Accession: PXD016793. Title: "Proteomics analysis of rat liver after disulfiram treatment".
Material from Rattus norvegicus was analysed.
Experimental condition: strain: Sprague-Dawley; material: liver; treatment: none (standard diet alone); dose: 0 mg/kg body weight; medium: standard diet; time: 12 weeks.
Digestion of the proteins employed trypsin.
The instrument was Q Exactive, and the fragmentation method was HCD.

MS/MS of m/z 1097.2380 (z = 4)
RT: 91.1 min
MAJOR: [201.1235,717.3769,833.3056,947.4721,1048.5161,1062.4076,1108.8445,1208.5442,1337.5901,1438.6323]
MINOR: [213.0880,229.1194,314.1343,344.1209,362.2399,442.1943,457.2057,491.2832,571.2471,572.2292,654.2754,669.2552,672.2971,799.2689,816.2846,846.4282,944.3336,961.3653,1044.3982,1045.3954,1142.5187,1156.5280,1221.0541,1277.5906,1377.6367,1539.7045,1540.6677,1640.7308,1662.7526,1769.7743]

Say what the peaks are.
362.2399	y3
491.2832	y4
717.3769	y6
846.4282	y7
947.4721	y8
1048.5161	y9
1208.5442	y10
1337.5901	y11
1438.6323	y12
1539.7045	y13
1640.7308	y14
1769.7743	y15
1156.5280	y20++
1221.0541	y21++
1277.5906	y22++
1377.6367	y24++
1662.7526	y29++
1108.8445	y29+++
1142.5187	y30+++
229.1194	b2
457.2057	b5
572.2292	b6
833.3056	b8
961.3653	b10
1062.4076	b11
669.2552	b7-NH3
816.2846	b8-NH3
944.3336	b10-NH3
1044.3982	b11-H2O
1045.3954	b11-NH3
201.1235	a2
213.0880	internal PD
314.1343	internal TPD
344.1209	internal NDN
442.1943	internal PDTQ

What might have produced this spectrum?
DLGGNDNM(+15.99)GATPDTQETVLEGKDEIETTTEC(+57.02)TTEPEESKK
Confidence: 99%

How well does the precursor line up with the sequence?
The computed m/z is 1097.2365; the error is therefore +1.3 ppm.

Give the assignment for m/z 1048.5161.
m/z 1048.5161 is labelled y9, which refers to the last 9 residues (TTEPEESKK), charge 1+.